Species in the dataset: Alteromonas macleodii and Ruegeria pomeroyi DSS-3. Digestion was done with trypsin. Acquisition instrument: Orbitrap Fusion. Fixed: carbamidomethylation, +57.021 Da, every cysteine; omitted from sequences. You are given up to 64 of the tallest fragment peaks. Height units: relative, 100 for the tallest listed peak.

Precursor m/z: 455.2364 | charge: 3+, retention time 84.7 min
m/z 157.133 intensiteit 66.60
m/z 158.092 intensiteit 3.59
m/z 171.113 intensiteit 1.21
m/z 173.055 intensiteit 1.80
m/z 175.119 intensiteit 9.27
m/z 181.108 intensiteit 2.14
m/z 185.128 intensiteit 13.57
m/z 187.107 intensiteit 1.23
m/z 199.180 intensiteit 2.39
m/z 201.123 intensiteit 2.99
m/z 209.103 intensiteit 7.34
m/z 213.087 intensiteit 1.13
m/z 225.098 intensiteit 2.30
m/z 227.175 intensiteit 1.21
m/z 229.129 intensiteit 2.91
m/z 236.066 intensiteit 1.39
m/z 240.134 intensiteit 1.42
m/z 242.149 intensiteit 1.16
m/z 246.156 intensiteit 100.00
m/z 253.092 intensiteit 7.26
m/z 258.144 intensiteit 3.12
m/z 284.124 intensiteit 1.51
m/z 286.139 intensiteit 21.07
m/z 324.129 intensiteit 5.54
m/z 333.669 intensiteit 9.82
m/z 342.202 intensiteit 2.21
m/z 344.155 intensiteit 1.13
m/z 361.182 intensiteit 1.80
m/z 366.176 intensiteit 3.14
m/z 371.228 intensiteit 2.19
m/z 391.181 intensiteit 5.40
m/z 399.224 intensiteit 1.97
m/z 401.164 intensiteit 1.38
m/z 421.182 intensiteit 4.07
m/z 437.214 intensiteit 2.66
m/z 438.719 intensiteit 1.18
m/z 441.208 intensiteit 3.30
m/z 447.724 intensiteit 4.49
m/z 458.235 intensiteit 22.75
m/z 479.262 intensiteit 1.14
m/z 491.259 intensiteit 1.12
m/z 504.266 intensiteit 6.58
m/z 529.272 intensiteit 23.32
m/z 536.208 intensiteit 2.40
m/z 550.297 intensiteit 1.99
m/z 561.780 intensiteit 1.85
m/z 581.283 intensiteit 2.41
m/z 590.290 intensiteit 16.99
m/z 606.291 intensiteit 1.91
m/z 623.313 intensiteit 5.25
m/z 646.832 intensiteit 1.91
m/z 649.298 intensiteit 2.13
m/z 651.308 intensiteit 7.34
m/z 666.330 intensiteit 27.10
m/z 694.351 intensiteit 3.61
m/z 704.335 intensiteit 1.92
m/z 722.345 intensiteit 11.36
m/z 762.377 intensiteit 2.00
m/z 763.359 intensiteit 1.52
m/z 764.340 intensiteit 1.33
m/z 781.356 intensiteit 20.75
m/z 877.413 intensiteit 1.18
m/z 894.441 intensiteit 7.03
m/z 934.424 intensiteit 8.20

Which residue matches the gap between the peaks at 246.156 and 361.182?
Here the gap is 115.026, a match for aspartate (D) with its residue mass of 115.027.

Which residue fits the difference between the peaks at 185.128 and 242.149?
A gap of 57.021 fits glycine (G), residue mass 57.021.

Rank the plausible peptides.
ALGDLLDHAPDAR
Confidence: firm, 99%
Competing matches: none

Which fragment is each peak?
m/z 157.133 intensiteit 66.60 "a2"
m/z 158.092 intensiteit 3.59 "y1-NH3"
m/z 171.113 intensiteit 1.21 "internal LG"
m/z 173.055 intensiteit 1.80 "internal GD"
m/z 175.119 intensiteit 9.27 "y1"
m/z 181.108 intensiteit 2.14 "internal HA-CO"
m/z 185.128 intensiteit 13.57 "b2"
m/z 187.107 intensiteit 1.23 "?"
m/z 199.180 intensiteit 2.39 "internal LL-CO"
m/z 201.123 intensiteit 2.99 "?"
m/z 209.103 intensiteit 7.34 "internal HA"
m/z 213.087 intensiteit 1.13 "internal PD"
m/z 225.098 intensiteit 2.30 "internal DH-CO"
m/z 227.175 intensiteit 1.21 "internal LL"
m/z 229.129 intensiteit 2.91 "y2-NH3"
m/z 236.066 intensiteit 1.39 "?"
m/z 240.134 intensiteit 1.42 "?"
m/z 242.149 intensiteit 1.16 "b3"
m/z 246.156 intensiteit 100.00 "y2"
m/z 253.092 intensiteit 7.26 "internal DH"
m/z 258.144 intensiteit 3.12 "?"
m/z 284.124 intensiteit 1.51 "internal APD"
m/z 286.139 intensiteit 21.07 "internal LGD"
m/z 324.129 intensiteit 5.54 "internal DHA"
m/z 333.669 intensiteit 9.82 "y6++"
m/z 342.202 intensiteit 2.21 "internal DLL"
m/z 344.155 intensiteit 1.13 "y3-NH3"
m/z 361.182 intensiteit 1.80 "y3"
m/z 366.176 intensiteit 3.14 "internal LDH"
m/z 371.228 intensiteit 2.19 "?"
m/z 391.181 intensiteit 5.40 "y7++"
m/z 399.224 intensiteit 1.97 "internal LGDL"
m/z 401.164 intensiteit 1.38 "?"
m/z 421.182 intensiteit 4.07 "internal DHAP"
m/z 437.214 intensiteit 2.66 "internal LDHA"
m/z 438.719 intensiteit 1.18 "y8-H2O++"
m/z 441.208 intensiteit 3.30 "y4-NH3"
m/z 447.724 intensiteit 4.49 "y8++"
m/z 458.235 intensiteit 22.75 "y4"
m/z 479.262 intensiteit 1.14 "internal LLDH"
m/z 491.259 intensiteit 1.12 "?"
m/z 504.266 intensiteit 6.58 "y9++"
m/z 529.272 intensiteit 23.32 "y5"
m/z 536.208 intensiteit 2.40 "?"
m/z 550.297 intensiteit 1.99 "?"
m/z 561.780 intensiteit 1.85 "y10++"
m/z 581.283 intensiteit 2.41 "y11-H2O++"
m/z 590.290 intensiteit 16.99 "y11++"
m/z 606.291 intensiteit 1.91 "?"
m/z 623.313 intensiteit 5.25 "?"
m/z 646.832 intensiteit 1.91 "y12++"
m/z 649.298 intensiteit 2.13 "y6-NH3"
m/z 651.308 intensiteit 7.34 "?"
m/z 666.330 intensiteit 27.10 "y6"
m/z 694.351 intensiteit 3.61 "?"
m/z 704.335 intensiteit 1.92 "?"
m/z 722.345 intensiteit 11.36 "?"
m/z 762.377 intensiteit 2.00 "?"
m/z 763.359 intensiteit 1.52 "?"
m/z 764.340 intensiteit 1.33 "?"
m/z 781.356 intensiteit 20.75 "y7"
m/z 877.413 intensiteit 1.18 "y8-NH3"
m/z 894.441 intensiteit 7.03 "y8"
m/z 934.424 intensiteit 8.20 "?"

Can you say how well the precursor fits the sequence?
Taking 455.2370 as the calculated m/z, the error equals -1.3 ppm.

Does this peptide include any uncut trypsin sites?
No.

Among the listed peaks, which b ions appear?
b2 and b3.

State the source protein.
HemY domain protein (SPO3851, Q5LLS0, Ruegeria pomeroyi), residues 357 to 369.